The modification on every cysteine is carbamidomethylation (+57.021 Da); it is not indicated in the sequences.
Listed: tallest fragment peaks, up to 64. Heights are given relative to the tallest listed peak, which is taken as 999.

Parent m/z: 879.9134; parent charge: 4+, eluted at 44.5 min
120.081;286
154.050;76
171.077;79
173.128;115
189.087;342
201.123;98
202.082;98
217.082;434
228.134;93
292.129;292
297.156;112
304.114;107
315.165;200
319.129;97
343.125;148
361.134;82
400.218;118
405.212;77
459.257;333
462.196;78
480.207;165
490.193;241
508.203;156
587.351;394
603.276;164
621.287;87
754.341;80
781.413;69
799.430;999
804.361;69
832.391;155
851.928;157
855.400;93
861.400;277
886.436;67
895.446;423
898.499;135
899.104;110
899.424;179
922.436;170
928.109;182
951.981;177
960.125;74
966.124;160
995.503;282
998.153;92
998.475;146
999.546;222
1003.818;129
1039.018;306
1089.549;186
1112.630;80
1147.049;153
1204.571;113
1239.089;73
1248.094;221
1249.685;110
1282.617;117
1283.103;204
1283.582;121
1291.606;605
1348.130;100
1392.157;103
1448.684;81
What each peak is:
| m/z | ion |
|---|---|
| 120.081 | imm F |
| 173.128 | int(SL-CO) |
| 189.087 | a2 |
| 201.123 | int(SL) |
| 202.082 | int(NS) |
| 217.082 | b2 |
| 228.134 | int(LN) |
| 292.129 | int(SGF) |
| 297.156 | int(LNS-H2O) |
| 304.114 | b3 |
| 315.165 | int(LNS) |
| 343.125 | b4-H2O |
| 361.134 | b4 |
| 400.218 | y8++ |
| 405.212 | int(SGFL) |
| 459.257 | y5 |
| 480.207 | a5 |
| 490.193 | b5-H2O |
| 508.203 | b5 |
| 587.351 | y6 |
| 603.276 | b6-H2O |
| 621.287 | b6 |
| 781.413 | y8-H2O |
| 799.430 | y8 |
| 804.361 | b8-H2O |
| 832.391 | y24+++ |
| 851.928 | y16++ |
| 861.400 | y25+++ |
| 886.436 | y17-H2O++ |
| 895.446 | y17++ |
| 898.499 | y9 |
| 899.104 | y26+++ |
| 928.109 | y27+++ |
| 951.981 | y18++ |
| 966.124 | y28+++ |
| 995.503 | y19++ |
| 999.546 | y10 |
| 1003.818 | y29+++ |
| 1039.018 | y20++ |
| 1089.549 | y21++ |
| 1112.630 | y11 |
| 1147.049 | y22++ |
| 1204.571 | y23++ |
| 1239.089 | y24-H2O++ |
| 1248.094 | y24++ |
| 1249.685 | y12 |
| 1291.606 | y25++ |
| 1348.130 | y26++ |
| 1448.684 | y28++ |
Sequence: SESGFLNSLSSDDTSSLSSNHDHLTVPDKPAGSK
Confidence: 99%
Other candidates: none found
Modifications: none
Elemental formula: C146H230N42O59
Precursor error: -1.2 ppm
Bonds covered: 24 of 33
Stretches of unproven order: S1-E2, S19-D22, P27-D28, P30-K34

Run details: Sample source (organism): Homo sapiens. Fragmentation = HCD.